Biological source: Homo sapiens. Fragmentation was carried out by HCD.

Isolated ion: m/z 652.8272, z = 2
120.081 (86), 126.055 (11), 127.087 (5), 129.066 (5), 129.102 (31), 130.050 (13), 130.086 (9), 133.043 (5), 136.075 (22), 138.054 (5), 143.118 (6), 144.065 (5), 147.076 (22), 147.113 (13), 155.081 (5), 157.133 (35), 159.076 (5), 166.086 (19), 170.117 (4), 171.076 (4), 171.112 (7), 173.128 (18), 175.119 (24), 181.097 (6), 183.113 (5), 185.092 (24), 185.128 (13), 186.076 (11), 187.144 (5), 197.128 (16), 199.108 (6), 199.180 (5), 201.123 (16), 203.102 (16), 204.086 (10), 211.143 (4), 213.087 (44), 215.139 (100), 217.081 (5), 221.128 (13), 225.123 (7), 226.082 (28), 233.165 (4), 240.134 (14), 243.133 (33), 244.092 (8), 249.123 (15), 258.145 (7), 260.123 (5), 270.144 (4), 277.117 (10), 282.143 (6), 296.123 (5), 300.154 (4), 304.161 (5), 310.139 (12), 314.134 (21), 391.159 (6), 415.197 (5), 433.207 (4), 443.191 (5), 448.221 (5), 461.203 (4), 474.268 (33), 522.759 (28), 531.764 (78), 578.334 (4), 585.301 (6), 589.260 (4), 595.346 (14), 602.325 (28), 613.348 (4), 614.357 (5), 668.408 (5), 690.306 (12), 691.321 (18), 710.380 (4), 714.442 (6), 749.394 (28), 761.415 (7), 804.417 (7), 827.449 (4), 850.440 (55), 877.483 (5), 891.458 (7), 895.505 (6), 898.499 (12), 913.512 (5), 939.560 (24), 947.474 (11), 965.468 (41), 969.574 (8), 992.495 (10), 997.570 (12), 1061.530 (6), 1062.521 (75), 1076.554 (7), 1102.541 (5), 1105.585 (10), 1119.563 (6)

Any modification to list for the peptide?
No modification to report.

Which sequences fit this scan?
LEPDTFQGLER
Probability correct: 0.99
Competing matches: none close

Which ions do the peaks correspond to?
F immonium at 120.081, int GL-CO at 143.118, int GL at 171.112, y1 at 175.119, int PD-CO at 185.092, int PD at 213.087, a2 at 215.139, int DT at 217.081, int TF-CO at 221.128, b2-H2O at 225.123, b2 at 243.133, int TF at 249.123, int GLE-H2O at 282.143, int PDT-H2O at 296.123, int GLE at 300.154, y2 at 304.161, int PDT at 314.134, int PDTF at 461.203, y4 at 474.268, y9-H2O++ at 522.759, y9++ at 531.764, y5-NH3 at 585.301, int PDTFQ at 589.260, y5 at 602.325, y6 at 749.394, y7 at 850.440, y8 at 965.468, y9 at 1062.521

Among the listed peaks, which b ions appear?
b2.

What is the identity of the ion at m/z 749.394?
The identity of the m/z 749.394 peak is y6: the last 6 residues (FQGLER), charge 1+.

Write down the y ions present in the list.
y1, y2, y4, y5, y6, y7, y8 and y9.

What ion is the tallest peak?
At m/z 215.139 the ion is a2, which denotes the first 2 residues (LE), charge 1+, minus CO.